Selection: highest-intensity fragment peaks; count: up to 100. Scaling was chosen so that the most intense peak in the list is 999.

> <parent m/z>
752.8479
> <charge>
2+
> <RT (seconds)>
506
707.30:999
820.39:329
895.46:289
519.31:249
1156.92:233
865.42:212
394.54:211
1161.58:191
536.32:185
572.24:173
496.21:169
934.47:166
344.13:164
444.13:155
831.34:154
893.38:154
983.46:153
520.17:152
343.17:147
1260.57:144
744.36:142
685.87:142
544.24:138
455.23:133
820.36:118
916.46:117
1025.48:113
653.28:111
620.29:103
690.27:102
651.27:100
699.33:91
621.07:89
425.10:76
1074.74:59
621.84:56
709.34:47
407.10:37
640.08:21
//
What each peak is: 544.24 a5+, 572.24 b5+, 690.27 y6-NH3+, 707.30 y6+, 820.39 y7+, 1161.58 y10+
Leading candidate: NNDDLLLSNSEDR
Assignment confidence: 0.90
PTMs: none
Monoisotopic mass: 1503.6801 Da
Precursor error: +0.7 ppm
Share of listed intensity explained: 30%
Backbone bonds with an ion: 4 of 12
Order not fixed by the main ion series: N1-D3, D4-L5, S8-R13

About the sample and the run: In terms of species, the sample is from Plasmodium berghei. Experimental condition: material: parasites from infected mouse whole blood; time: 12 h post infection (trophozoite stage); extract: anti-GFP chromatin immunoprecipitation (RIME). The sample was digested using trypsin.